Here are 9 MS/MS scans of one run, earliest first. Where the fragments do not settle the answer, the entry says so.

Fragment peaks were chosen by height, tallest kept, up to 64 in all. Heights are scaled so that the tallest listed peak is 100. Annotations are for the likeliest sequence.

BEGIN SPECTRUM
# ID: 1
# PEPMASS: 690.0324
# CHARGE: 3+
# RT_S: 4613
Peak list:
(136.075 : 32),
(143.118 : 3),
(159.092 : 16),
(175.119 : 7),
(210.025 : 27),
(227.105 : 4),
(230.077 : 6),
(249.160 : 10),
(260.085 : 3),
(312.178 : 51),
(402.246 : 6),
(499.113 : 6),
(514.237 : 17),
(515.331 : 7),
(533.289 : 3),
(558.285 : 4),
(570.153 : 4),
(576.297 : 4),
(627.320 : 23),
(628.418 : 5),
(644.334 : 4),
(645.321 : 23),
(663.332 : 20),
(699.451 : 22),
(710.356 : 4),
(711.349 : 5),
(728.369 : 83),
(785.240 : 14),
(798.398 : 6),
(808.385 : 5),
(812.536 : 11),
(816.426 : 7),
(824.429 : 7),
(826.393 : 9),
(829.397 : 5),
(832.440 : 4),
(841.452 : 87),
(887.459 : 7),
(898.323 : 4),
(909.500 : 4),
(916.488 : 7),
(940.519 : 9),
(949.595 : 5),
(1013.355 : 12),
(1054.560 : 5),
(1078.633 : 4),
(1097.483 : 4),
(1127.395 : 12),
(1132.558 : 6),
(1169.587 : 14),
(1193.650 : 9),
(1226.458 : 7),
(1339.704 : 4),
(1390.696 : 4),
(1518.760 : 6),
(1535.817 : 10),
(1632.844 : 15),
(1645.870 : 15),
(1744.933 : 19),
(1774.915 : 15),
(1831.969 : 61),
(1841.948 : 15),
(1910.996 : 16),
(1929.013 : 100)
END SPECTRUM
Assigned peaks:
mz,ion
175.119,y1
402.246,y4
515.331,y5
628.418,y6
699.451,y7
812.536,y8
949.595,y9
1078.633,y10
1535.817,y14
832.440,y15^2
1645.870,y15-H2O
1774.915,y16-NH3
887.459,y16-H2O^2
249.160,a2
136.075,Imm-Y
Sequence: LYQQDNLDEHIAIIGIGR
Conf.: 99%
PTMs: none
Explained intensity: 17%
Backbone bonds with an ion: 10 of 17
Specificity: one end was not made by the enzyme

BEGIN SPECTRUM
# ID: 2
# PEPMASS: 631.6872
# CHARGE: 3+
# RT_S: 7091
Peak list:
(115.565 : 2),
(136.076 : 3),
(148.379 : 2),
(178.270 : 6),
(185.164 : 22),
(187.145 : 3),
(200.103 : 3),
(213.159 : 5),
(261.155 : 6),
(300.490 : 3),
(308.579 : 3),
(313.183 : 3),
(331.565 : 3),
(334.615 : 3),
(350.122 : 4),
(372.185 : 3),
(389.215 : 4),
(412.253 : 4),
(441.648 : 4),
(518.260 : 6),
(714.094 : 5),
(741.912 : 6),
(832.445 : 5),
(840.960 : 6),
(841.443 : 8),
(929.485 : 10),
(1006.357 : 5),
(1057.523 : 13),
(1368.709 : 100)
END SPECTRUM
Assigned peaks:
mz,ion
261.155,y3
389.215,y4
929.485,y8
1057.523,y9
1368.709,y12
840.960,y15^2
213.159,b2
412.253,b4
372.185,y4-NH3
832.445,y15-NH3^2
185.164,a2
200.103,internal QA
136.076,Imm-Y
Sequence: IVQALPTIQYIIEQGGK with a sodium ion in place of a proton (+21.982 Da) (unlocalised)
Conf.: 40%
Other candidates: other, probability 60%

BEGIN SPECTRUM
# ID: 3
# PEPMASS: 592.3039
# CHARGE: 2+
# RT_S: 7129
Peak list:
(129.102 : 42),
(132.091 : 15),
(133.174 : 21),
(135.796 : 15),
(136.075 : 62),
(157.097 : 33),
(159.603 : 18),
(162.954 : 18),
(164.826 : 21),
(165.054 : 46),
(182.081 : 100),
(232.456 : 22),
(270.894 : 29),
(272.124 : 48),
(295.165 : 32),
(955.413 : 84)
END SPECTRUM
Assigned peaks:
mz,ion
182.081,y1
295.165,y2
157.097,b2
272.124,b3
129.102,a2
136.075,Imm-Y
Sequence: GVDFLAQGTLY
Conf.: 85%
Other candidates: other, probability 15%
PTMs: none
Explained intensity: 52%
Backbone bonds with an ion: 4 of 10
Protein: GMP synthase [glutamine-hydrolyzing] (guaA, P64296)
Specificity: one end was not made by the enzyme

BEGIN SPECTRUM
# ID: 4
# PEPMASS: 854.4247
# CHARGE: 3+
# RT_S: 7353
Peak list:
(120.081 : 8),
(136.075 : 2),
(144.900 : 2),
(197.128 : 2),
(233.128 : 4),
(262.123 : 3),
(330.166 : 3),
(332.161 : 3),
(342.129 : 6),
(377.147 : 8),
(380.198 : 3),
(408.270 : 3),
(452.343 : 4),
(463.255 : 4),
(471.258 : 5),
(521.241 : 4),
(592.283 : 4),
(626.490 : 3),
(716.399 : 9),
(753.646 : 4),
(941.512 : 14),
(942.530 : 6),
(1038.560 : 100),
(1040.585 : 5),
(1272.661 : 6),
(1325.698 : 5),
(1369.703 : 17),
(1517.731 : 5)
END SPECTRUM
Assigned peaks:
mz,ion
716.399,y6
941.512,y8
471.258,y8^2
1038.560,y9
1272.661,y11
1369.703,y12
262.123,b2
377.147,b3
330.166,internal DLT
332.161,internal PYA
342.129,internal PDE
120.081,Imm-F
136.075,Imm-Y
Sequence: FNDLTPDEIFPYAPPQGIEELR
Conf.: 90%
PTMs: none
Explained intensity: 76%
Backbone bonds with an ion: 7 of 21
Specificity: one end was not made by the enzyme

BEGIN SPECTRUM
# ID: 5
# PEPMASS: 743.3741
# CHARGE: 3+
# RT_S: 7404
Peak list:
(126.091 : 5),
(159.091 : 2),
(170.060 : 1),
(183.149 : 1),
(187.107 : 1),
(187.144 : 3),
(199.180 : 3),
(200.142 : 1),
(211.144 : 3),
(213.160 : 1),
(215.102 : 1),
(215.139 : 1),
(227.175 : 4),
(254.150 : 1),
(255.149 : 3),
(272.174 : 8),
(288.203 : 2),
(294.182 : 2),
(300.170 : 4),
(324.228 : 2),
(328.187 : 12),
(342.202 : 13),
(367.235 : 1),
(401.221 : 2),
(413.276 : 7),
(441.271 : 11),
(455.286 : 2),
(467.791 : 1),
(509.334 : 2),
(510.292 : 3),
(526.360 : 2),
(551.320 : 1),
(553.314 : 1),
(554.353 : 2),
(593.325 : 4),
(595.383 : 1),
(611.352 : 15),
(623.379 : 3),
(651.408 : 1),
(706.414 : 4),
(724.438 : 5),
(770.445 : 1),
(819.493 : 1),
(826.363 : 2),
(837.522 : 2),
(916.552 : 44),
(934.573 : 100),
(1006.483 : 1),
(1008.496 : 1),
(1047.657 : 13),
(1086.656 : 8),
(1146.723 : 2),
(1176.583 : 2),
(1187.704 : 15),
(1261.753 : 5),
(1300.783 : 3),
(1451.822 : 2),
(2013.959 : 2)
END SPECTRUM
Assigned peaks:
mz,ion
294.182,y2
826.363,y7
2013.959,y18
215.139,b2
1006.483,b9
1176.583,b11
187.144,a2
Sequence: TLNIDNAIEIGLLTDSDNFK + a sodium ion in place of a proton (+21.982 Da) (site open)
Conf.: 40%
Other candidates: other, probability 60%

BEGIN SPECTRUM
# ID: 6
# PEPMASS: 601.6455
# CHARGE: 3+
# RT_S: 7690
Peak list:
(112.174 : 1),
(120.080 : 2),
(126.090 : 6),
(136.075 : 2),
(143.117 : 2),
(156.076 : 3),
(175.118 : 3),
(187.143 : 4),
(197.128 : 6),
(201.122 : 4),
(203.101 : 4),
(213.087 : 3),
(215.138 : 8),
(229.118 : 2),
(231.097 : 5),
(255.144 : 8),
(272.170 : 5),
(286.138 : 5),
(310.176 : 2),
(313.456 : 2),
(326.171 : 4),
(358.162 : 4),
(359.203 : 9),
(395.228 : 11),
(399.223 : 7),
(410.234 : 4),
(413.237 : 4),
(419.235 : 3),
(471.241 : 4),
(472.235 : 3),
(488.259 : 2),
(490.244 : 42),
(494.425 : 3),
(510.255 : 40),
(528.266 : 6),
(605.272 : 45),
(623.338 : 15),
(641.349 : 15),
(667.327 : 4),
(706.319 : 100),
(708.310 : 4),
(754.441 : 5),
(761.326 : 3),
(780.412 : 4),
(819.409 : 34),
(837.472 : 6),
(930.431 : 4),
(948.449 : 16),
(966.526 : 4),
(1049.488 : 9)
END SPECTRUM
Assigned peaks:
mz,ion
175.118,y1
272.170,y2
359.203,y3
490.244,y4
605.272,y5
706.319,y6
819.409,y7
948.449,y8
1049.488,y9
413.237,b3
528.266,b4
641.349,b5
754.441,b6
255.144,y2-NH3
472.235,y4-H2O
930.431,y8-H2O
395.228,b3-H2O
510.255,b4-H2O
623.338,b5-H2O
837.472,b7-H2O
419.235,b7-H2O^2
966.526,b8-H2O
215.138,a2
201.122,internal DL-CO
203.101,internal TE-CO
213.087,internal TE-H2O
229.118,internal DL
231.097,internal TE
286.138,internal K[Acetyl]D
399.223,internal LK[Acetyl]D
126.090,Imm-K(ac)-NH3
143.117,Imm-K(ac)
Sequence: ELK[Acetyl]DLLTEITDMSPR
Conf.: 70%
Other candidates: [Acetyl]-ELKDLLTEITDMSPR, probability 20%

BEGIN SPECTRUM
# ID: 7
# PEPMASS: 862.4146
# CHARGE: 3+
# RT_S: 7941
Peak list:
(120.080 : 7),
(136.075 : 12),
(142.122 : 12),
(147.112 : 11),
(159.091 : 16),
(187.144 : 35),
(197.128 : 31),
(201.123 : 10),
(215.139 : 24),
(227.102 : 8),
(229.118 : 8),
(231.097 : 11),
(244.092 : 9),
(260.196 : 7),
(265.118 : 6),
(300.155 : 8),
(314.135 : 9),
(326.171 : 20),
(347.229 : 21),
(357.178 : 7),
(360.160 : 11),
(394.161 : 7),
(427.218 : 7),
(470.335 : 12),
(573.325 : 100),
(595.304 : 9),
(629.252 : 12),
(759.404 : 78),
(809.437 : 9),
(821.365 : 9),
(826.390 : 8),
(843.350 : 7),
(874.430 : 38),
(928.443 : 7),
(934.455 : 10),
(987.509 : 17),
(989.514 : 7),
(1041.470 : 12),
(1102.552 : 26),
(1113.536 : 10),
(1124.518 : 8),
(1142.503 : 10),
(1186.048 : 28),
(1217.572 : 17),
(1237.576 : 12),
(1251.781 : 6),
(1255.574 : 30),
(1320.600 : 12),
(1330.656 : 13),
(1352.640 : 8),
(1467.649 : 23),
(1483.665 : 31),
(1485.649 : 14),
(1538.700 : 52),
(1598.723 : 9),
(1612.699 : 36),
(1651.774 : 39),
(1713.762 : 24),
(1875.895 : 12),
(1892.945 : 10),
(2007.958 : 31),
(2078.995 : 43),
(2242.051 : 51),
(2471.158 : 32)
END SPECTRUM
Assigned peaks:
mz,ion
147.112,y1
260.196,y2
347.229,y3
573.325,y5
759.404,y6
874.430,y7
987.509,y8
1102.552,y9
1217.572,y10
1330.656,y11
1467.649,y12
1538.700,y13
1651.774,y14
826.390,y14^2
1892.945,y16
2007.958,y17
2078.995,y18
2242.051,y19
1186.048,y20^2
215.139,b2
821.365,b7
934.455,b8
1255.574,b11
1483.665,b13
1598.723,b14
1875.895,y16-NH3
197.128,b2-H2O
326.171,b3-H2O
1237.576,b11-H2O
187.144,a2
201.123,internal SL
227.102,internal PE
229.118,internal LD
231.097,internal TE
244.092,internal DQ
314.135,internal PES
357.178,internal DQL
394.161,internal TEY
427.218,internal PESL
136.075,Imm-Y
159.091,Imm-W
Sequence: ITEYADQLLADLDDLDWPESLK, carrying a sodium ion in place of a proton (+21.982 Da) at an undetermined site
Conf.: 90%
Protein: Leucine--tRNA ligase (leuS, P67512)

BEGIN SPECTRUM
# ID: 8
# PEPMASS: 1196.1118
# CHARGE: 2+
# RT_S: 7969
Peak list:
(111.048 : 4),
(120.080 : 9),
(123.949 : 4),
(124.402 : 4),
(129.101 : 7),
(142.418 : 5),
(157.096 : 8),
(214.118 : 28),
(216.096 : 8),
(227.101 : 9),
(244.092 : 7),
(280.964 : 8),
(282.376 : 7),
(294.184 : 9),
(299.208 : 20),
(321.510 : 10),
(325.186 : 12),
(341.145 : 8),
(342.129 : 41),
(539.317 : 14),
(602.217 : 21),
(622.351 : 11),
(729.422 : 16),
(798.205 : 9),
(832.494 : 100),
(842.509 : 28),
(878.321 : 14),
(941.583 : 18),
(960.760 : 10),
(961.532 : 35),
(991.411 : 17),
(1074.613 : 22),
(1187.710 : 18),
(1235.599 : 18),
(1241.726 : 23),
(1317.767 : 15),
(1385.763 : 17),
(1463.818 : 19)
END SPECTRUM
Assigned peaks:
mz,ion
294.184,y2
622.351,y5
832.494,y7
961.532,y8
1074.613,y9
1187.710,y10
1463.818,y12
157.096,b2
214.118,b3
129.101,a2
216.096,internal NT
227.101,internal PE
325.186,internal PIN
342.129,internal PED
539.317,internal PINTL
120.080,Imm-F
Sequence: VGGLPEDMEFELIEPINTLFK
Conf.: 90%
PTMs: none
Explained intensity: 55%
Backbone bonds with an ion: 9 of 20
Protein: GMP synthase [glutamine-hydrolyzing] (guaA, P64296)
Specificity: one end was not made by the enzyme

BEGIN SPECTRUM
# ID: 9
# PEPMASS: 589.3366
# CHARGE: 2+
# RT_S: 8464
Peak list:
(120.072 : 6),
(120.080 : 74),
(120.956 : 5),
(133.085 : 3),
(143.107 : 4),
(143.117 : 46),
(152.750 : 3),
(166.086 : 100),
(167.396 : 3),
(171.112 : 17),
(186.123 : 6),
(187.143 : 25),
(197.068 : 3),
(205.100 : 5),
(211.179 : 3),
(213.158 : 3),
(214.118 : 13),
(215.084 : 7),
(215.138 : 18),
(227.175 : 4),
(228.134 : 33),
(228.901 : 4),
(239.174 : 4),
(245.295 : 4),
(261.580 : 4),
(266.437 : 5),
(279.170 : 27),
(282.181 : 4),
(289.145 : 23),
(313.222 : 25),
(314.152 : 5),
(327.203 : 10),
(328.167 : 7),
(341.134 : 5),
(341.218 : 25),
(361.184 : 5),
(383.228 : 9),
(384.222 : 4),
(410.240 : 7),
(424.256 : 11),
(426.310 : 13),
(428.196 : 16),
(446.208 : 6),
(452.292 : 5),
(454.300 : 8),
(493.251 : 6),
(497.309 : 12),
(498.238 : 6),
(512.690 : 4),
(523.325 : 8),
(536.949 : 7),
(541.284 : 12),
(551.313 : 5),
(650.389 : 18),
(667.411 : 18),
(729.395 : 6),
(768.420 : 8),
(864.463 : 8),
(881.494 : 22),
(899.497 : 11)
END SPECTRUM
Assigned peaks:
mz,ion
166.086,y1
279.170,y2
171.112,b2
228.134,b3
341.218,b4
454.300,b5
667.411,b7
899.497,b9
493.251,y4-H2O
551.313,b6-NH3
650.389,b7-NH3
881.494,b9-H2O
143.117,a2
313.222,a4
186.123,internal NV-CO
187.143,internal TL-CO
214.118,internal NV
215.138,internal TL
227.175,internal II
327.203,internal INV
446.208,internal NVMT
120.080,Imm-F
Sequence: GLGIINVMTLF
Conf.: 99%
PTMs: none
Explained intensity: 67%
Backbone bonds with an ion: 7 of 10
Protein: HPr kinase/phosphorylase (hprK, P60700)
Specificity: one end was not made by the enzyme

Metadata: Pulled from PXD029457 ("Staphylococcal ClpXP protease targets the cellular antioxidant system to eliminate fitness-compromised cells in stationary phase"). The sample comes from Staphylococcus aureus. Protein cleavage by trypsin. The spectra were recorded on Orbitrap Fusion Lumos.